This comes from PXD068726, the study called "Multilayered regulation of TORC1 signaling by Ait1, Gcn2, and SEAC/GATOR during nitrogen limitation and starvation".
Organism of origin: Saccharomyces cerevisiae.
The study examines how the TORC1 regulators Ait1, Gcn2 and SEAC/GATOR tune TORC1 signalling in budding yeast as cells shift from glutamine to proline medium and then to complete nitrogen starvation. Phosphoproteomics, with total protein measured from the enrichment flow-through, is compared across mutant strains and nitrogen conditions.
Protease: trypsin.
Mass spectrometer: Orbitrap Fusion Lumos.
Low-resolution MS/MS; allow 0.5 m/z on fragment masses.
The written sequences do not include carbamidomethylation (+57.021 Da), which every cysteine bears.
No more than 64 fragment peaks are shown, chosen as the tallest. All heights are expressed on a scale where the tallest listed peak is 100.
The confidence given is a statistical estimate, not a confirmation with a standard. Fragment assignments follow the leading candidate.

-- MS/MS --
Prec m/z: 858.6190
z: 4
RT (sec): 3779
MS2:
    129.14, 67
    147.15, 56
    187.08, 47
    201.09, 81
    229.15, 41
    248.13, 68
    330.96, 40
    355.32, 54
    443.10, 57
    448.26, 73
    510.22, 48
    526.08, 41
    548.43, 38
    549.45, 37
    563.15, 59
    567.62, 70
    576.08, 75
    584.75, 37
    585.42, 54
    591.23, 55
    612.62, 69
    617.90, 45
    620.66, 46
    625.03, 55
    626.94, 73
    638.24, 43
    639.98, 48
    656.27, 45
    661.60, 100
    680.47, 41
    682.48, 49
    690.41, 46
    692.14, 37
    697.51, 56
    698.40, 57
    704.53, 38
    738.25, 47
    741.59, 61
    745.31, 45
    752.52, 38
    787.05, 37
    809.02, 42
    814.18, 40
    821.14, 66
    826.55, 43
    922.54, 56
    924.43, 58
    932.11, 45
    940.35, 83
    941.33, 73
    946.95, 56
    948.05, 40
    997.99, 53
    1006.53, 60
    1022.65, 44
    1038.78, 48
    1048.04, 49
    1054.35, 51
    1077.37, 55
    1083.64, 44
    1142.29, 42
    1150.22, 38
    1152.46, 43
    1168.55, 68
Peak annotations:
ion	m/z
y1 +K	147.15
y4 +EGD	448.26
y5 +D	563.15
y9	1006.53
y16^2	826.55
b2 +EV	229.15
b10	1168.55
b10^2	584.75
y1-H2O	129.14
a2	201.09
b8 or y18^2	940.35
y10 or b19^2	1077.37
Top candidate: EVDEHSNENNVATLNNEEDGGSAGEEKDEGDK [0.99]
Mods: none
Formula: C134H207N41O65
Mass error: +9.2 ppm
Share of listed intensity explained: 21%
Bonds covered: 7 of 31
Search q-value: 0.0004
Order taken from the database: E1-V2, D3-N10, V11-N16, E17-A23, G24-K27, E29-D31